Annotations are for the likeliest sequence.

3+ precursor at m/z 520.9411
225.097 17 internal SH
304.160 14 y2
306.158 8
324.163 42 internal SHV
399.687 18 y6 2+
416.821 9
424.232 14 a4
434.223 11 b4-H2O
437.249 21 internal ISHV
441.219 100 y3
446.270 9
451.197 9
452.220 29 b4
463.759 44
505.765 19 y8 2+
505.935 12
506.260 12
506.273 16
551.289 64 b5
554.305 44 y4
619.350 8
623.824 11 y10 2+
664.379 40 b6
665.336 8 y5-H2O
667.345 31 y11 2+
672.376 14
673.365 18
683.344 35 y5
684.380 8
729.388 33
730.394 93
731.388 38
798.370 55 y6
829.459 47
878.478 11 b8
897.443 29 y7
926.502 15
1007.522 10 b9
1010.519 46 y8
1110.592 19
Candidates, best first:
1. (+57.02)-GISHVIVDEIHER	70%
2. none of these	30%

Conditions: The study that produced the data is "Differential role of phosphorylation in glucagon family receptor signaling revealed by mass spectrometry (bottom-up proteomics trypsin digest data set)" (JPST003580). Derived from Homo sapiens. Sample details: strain: FreeStyle 293-F; material: cells; treatment: vehicle (DMSO); time: 10 min. Peptides were produced with trypsin as the protease.